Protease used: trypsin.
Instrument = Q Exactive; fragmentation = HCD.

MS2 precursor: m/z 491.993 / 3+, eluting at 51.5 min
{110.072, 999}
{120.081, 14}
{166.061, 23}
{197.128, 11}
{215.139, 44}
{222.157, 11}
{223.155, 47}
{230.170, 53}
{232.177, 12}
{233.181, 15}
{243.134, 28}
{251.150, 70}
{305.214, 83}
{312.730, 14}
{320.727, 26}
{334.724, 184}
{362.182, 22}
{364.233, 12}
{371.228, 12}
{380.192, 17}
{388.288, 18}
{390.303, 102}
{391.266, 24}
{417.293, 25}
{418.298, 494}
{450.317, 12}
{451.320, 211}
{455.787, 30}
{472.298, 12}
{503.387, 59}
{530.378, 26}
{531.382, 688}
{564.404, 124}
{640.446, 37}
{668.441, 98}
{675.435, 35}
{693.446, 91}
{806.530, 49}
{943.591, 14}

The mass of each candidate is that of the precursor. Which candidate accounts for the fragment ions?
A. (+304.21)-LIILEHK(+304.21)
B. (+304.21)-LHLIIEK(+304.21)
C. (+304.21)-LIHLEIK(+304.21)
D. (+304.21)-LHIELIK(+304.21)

Choose C, (+304.21)-LIHLEIK(+304.21).

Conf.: confident
Matched peaks: {"immonium H": 110.072, "b(2)": 531.382, "b(1)": 418.298, "y(1)": 451.320, "b(3)^2": 334.724, "y(2)": 564.404, "a(1)": 390.303, "b(3)": 668.441, "y(3)": 693.446, "whole tag": 305.214, "internal IH": 251.150, "a(2)": 503.387, "y(4)": 806.530, "internal IH-CO": 223.155, "internal LE-CO": 215.139, "a(3)": 640.446, "y(3)-H2O": 675.435, "b(5)^2": 455.787, "internal LE": 243.134, "b(4)^2": 391.266, "internal HLE-H2O": 362.182, "internal HLE": 380.192, "y(5)": 943.591, "y(5)^2": 472.298, "internal IHL": 364.233}